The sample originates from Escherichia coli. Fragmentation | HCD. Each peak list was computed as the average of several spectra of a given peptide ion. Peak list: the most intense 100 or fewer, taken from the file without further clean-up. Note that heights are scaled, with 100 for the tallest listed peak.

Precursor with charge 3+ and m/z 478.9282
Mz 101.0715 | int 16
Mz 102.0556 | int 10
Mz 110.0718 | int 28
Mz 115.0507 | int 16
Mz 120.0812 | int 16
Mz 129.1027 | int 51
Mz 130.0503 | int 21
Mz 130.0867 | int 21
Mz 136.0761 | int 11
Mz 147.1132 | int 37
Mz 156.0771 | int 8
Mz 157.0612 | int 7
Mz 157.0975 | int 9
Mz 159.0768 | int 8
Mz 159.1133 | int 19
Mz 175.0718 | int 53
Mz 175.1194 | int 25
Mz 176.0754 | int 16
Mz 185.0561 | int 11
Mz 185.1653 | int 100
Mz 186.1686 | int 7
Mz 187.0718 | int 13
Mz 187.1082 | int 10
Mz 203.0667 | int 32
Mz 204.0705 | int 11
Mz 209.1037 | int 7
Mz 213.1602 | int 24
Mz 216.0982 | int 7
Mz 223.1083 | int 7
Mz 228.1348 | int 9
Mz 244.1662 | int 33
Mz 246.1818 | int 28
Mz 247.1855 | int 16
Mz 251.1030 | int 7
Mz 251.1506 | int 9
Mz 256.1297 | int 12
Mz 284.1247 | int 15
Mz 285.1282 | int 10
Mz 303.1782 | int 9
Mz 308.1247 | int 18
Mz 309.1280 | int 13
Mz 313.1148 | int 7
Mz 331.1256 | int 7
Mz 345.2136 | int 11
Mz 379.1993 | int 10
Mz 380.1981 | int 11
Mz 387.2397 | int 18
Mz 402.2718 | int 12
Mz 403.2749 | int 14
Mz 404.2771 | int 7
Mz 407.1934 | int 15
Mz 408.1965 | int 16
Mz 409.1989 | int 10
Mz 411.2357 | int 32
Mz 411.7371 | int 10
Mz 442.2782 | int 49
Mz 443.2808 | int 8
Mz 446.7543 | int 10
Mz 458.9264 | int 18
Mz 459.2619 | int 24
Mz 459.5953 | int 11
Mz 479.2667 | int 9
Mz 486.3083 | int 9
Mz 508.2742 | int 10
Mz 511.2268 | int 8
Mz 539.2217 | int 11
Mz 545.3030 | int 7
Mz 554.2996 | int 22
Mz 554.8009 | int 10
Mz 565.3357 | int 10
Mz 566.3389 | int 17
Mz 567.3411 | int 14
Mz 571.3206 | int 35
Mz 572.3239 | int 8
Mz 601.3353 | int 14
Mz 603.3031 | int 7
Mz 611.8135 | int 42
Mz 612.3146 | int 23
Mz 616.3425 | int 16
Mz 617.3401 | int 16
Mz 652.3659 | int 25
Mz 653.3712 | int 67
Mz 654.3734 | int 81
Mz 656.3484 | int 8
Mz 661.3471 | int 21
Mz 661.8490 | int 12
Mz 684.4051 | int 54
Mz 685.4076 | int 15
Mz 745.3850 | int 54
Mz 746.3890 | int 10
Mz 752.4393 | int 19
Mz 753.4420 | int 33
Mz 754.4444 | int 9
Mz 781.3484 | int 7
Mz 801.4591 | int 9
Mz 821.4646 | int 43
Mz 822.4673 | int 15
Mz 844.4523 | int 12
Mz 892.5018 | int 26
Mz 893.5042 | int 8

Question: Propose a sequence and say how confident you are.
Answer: IVDSQAHLEPVAR (99%)

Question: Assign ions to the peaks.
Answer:
ion	m/z
a2	185.1653
y6	684.4051
y4	442.2782
y7	821.4646
y11^2	611.8135
y5	571.3206
y7^2	411.2357
Imm-H	110.0718
y8	892.5018
y1	175.1194
b2	213.1602
y11^2 isotope	612.3146
y10^2	554.2996
y12^2	661.3471
Imm-Q	101.0715
y7 isotope	822.4673
y6 isotope	685.4076
y12^2 isotope	661.8490
internal HLE	380.1981
y7^2 isotope	411.7371
y8^2	446.7543
Imm-E	102.0556
y10^2 isotope	554.8009
y8 isotope	893.5042
y4 isotope	443.2808
y5 isotope	572.3239
internal DSQ	331.1256
a2 isotope	186.1686
internal DSQ-H2O	313.1148
y11-NH3^2	603.3031

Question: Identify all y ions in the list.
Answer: y1, y4, y5, y6, y7, y8, y10, y11 and y12.